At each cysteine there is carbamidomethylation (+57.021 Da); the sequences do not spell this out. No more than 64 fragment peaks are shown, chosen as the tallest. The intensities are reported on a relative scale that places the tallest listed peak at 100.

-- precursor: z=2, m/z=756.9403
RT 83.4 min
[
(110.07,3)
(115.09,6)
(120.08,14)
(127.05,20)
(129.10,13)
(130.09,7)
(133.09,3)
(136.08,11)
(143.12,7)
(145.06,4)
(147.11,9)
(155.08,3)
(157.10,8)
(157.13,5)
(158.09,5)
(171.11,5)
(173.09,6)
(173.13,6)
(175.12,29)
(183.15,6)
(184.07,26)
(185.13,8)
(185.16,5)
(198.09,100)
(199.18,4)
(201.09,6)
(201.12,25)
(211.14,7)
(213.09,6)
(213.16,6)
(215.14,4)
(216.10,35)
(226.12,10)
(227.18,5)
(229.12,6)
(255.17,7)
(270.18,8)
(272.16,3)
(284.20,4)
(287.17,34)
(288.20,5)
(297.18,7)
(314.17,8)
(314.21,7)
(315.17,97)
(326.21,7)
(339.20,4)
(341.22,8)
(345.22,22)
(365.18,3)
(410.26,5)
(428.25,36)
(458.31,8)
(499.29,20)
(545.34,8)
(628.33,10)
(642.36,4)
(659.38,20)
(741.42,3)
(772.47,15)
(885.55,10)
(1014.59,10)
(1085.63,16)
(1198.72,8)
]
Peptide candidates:
1. (carb)-TAVLAELLNSLGLR (fairly high)
Modified residues: carbamylation on the N-terminus | Precursor mass error: -0.7 ppm | Intensity explained: 74% | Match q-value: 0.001 | Observed mass: 1511.866 Da | Stretches of unproven order: none
Fragment assignments:
175.12,y1
288.20,y2
345.22,y3
458.31,y4
545.34,y5
659.38,y6
772.47,y7
885.55,y8
1014.59,y9
1085.63,y10
1198.72,y11
145.06,b1
216.10,b2
315.17,b3
428.25,b4
499.29,b5
628.33,b6
741.42,b7
158.09,y1-NH3
642.36,y6-NH3
198.09,b2-H2O
287.17,a3
143.12,internal AV-CO
157.13,internal LA-CO
171.11,internal AV
173.09,internal AE-CO
173.13,internal SL-CO
185.13,internal LA
185.16,internal VL-CO
199.18,internal LL-CO
201.09,internal AE
201.12,internal SL
213.16,internal VL
227.18,internal LL
284.20,internal AVL
314.17,internal LAE
341.22,internal LLN

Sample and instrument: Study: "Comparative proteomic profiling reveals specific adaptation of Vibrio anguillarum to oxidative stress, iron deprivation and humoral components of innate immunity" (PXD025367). The sample: organism: Vibrio anguillarum. Proteins were subjected to digestion with trypsin. Recorded with HCD fragmentation (instrument: Q Exactive).